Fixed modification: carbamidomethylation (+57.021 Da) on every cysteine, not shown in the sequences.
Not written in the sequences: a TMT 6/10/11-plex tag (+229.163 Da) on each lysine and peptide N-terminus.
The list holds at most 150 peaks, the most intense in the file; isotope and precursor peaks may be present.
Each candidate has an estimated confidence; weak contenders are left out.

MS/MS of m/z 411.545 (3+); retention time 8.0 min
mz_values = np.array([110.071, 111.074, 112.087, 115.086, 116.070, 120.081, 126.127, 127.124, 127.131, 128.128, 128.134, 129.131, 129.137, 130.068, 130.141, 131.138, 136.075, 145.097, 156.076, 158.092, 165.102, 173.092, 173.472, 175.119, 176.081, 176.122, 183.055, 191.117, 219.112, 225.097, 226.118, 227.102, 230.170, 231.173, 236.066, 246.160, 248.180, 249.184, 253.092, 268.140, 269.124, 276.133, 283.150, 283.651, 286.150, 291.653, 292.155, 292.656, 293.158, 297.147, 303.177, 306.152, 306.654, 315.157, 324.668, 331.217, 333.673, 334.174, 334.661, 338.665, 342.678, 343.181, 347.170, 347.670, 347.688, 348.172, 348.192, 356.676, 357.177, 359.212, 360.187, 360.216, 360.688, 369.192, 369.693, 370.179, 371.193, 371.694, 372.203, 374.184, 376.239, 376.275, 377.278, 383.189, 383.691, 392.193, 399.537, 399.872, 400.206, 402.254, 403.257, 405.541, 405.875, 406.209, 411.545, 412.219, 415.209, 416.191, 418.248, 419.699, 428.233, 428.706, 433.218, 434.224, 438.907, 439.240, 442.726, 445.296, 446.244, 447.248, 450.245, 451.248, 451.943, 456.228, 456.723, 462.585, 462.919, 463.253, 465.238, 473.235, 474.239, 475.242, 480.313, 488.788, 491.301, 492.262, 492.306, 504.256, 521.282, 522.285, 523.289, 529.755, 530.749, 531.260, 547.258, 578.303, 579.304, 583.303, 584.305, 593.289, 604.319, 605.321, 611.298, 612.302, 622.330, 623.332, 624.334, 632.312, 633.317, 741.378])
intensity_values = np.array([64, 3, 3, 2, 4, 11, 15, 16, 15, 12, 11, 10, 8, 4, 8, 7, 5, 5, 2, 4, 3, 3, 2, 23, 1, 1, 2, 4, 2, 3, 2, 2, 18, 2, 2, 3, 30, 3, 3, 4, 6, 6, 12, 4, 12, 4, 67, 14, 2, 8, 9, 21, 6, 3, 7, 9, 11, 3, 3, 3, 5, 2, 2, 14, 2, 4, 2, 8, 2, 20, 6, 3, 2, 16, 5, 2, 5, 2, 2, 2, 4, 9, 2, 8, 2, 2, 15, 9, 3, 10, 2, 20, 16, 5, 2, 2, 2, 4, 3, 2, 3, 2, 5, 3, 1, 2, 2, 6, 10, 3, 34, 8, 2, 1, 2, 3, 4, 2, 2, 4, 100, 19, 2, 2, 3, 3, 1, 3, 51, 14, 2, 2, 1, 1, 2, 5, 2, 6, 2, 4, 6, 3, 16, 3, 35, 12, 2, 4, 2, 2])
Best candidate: EN[Deamidated]HTAFQR [99%]
Modifications: deamidation on N2
Elemental formula: C50[13C]4H82N15[15N]O17
Theoretical neutral mass: 1231.6148 Da
Intensity explained: 67%
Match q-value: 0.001
Ions assigned:
y1: 175.12
y2: 303.18
y3: 450.25
y4: 521.28
y5: 622.33
b1: 359.21
b2: 474.24
b3: 611.30
b3++: 306.15
b4++: 356.68
b5++: 392.19
b7++: 529.76
y1-NH3: 158.09
y2-NH3: 286.15
y3-NH3: 433.22
y4-NH3: 504.26
y5-H2O: 604.32
y6-H2O: 741.38
y6-H2O++: 371.19
y7-H2O++: 428.71
b2-H2O: 456.23
b3-H2O: 593.29
b3-H2O++: 297.15
b4-H2O++: 347.67
b5-H2O++: 383.19
b6-H2O++: 456.72
a1: 331.22
a2: 446.24
a3: 583.30
prec-H2O+++: 405.54
prec+++: 411.55
internal-TA-CO: 145.10
internal-TA: 173.09
internal-AF-CO: 191.12
internal-AF: 219.11
internal-N[Deamidated]H-CO: 225.10
internal-N[Deamidated]H: 253.09
internal-FQ: 276.13
internal-AFQ: 347.17
Imm-H: 110.07
Imm-R-NH3: 112.09
Imm-F: 120.08
whole tag: 230.17
reporter ion: 126.13
reporter ion: 127.12
reporter ion: 127.13
reporter ion: 128.13
reporter ion: 128.13
reporter ion: 129.13
reporter ion: 129.14
reporter ion: 130.14
reporter ion: 131.14
Imm-H M+1: 111.07
y1 M+1: 176.12
whole tag M+1: 231.17
b3++ M+1: 306.65
b4-H2O++ M+1: 348.17
b4++ M+1: 357.18
b1 M+1: 360.22
y6-H2O++ M+1: 371.69
b5-H2O++ M+1: 383.69
prec-H2O+++ M+1: 405.88
prec-H2O+++ M+2: 406.21
y3-NH3 M+1: 434.22
a2 M+1: 447.25
y3 M+1: 451.25
b2 M+1: 475.24
y4 M+1: 522.29
y4 M+2: 523.29
a3 M+1: 584.31
y5-H2O M+1: 605.32
b3 M+1: 612.30
y5 M+1: 623.33
y5 M+2: 624.33

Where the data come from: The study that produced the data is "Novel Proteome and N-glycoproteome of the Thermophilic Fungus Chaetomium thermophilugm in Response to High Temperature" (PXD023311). This one is from Thermochaetoides thermophila. Protein digestion was performed with trypsin. MS/MS on Q Exactive Plus, fragmentation by HCD.